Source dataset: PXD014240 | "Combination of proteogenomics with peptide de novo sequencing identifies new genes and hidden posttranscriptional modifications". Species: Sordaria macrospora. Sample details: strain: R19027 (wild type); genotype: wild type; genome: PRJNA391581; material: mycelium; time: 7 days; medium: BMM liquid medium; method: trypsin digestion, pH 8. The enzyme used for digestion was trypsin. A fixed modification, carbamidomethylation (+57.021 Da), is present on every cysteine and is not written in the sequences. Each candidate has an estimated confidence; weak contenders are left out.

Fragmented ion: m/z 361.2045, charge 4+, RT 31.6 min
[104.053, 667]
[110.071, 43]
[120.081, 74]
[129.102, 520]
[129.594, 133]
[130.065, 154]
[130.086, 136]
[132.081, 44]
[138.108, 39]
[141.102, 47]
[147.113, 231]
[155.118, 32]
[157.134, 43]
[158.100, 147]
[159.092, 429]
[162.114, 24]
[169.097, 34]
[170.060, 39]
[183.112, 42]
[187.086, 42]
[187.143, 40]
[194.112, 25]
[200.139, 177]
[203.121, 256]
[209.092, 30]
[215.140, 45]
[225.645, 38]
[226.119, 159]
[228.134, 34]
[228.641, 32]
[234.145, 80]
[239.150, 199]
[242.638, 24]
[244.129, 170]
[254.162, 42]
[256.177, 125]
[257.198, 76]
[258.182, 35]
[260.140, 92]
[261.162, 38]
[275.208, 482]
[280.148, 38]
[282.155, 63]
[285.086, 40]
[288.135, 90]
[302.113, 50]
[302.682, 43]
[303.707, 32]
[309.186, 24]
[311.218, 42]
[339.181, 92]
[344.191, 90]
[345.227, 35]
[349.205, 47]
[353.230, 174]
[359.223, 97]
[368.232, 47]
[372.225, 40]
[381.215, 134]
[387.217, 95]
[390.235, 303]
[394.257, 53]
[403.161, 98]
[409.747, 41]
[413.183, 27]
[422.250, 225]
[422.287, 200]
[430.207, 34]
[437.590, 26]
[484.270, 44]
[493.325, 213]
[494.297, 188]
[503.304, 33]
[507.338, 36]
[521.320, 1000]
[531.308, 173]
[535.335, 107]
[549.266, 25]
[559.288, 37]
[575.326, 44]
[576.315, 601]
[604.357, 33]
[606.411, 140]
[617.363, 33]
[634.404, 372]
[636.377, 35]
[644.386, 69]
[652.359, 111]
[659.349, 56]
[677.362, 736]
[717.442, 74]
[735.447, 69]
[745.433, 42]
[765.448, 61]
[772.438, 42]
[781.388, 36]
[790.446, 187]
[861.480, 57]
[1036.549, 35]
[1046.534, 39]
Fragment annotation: y1 +K (147.11); y2 +K (275.21); y2(2+) (138.11); y3 +D (390.24); y4 +W (576.32); y5 +T (677.36); y5(2+) (339.18); y6 +L (790.45); y7 +A (861.48); y11(3+) (437.59); b3 +MVR (387.22); b3(2+) (194.11); b4 +P (484.27); b4(2+) (242.64); b6 +PA (652.36); b7 +L (765.45); y1-18 (129.10); y1-17 (130.09); y2-18 (257.20); y2-17 (258.18); y2-17(2+) (129.59); y3-18 (372.23); y4-17 (559.29); y4-17(2+) (280.15); y5-18 (659.35); y6-18 (772.44); a2 (203.12); a3 (359.22); PA-28 internal (141.10); PA internal (169.10); LT-28 internal (187.14); LT internal (215.14); DK internal (244.13); RP internal (254.16); VR internal (256.18); TW-28 internal (260.14); TW internal (288.14); WD internal (302.11); VRP internal (353.23); TWD internal (403.16); RPPA internal (422.25); WDK internal (430.21); imm M (104.05); imm W (159.09)
Likeliest peptide: MVRPPALTWDKK
Reliability: 99%
Could also be: none
Mods: none | Chemical formula: C66H108N18O16S | Calculated mass: 1440.7911 Da | Share of listed intensity explained: 57% | Bond coverage: 10 of 11 | Organism: Sordaria macrospora | Stretches of unproven order: V2-R3